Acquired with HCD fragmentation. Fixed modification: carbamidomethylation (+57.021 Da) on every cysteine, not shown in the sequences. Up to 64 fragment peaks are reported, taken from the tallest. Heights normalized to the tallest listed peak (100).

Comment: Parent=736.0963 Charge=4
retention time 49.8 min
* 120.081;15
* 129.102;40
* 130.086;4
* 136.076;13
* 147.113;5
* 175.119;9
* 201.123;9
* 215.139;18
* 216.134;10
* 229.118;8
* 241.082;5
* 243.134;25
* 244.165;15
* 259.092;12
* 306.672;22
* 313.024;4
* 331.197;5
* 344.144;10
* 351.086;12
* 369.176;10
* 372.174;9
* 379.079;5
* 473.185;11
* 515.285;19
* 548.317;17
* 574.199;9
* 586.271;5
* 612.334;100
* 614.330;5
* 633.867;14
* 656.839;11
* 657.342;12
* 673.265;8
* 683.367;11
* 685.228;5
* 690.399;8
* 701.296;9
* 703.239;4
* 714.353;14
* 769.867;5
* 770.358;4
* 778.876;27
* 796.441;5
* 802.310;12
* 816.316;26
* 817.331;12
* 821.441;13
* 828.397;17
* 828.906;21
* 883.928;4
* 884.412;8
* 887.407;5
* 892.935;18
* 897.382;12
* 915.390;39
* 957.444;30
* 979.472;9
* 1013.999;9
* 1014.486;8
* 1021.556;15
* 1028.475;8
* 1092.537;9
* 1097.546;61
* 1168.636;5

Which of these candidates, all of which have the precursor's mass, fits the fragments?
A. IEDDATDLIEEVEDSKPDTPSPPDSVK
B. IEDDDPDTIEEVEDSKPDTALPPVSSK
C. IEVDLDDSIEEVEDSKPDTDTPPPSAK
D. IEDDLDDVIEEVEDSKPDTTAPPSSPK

D, that is, IEDDLDDVIEEVEDSKPDTTAPPSSPK. Per candidate, the matched b and y ions number 3 for A, 3 for B, 5 for C and 22 for D.

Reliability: confident, 99%
Fragment annotation: 129.10 y1-H2O; 130.09 y1-NH3; 147.11 y1; 201.12 internal DL-CO; 215.14 a2; 216.13 internal SK; 229.12 internal DL; 241.08 internal EE-H2O; 243.13 b2; 244.17 y2; 259.09 internal EE; 306.67 y6 2+; 331.20 y3; 344.14 internal DDL; 369.18 internal PPSS; 372.17 internal IEE; 473.19 b4; 515.29 y5; 586.27 b5; 612.33 y6; 656.84 y13 2+; 657.34 y13 2+ 13C; 683.37 y7; 701.30 b6; 714.35 y14 2+; 769.87 y15-H2O 2+; 770.36 y15-NH3 2+; 778.88 y15 2+; 816.32 b7; 828.40 y16 2+; 883.93 y17-H2O 2+; 884.41 y17-NH3 2+; 892.94 y17 2+; 897.38 b8-H2O; 915.39 b8; 957.44 y18 2+; 1014.00 y19 2+; 1028.48 b9; 1097.55 y11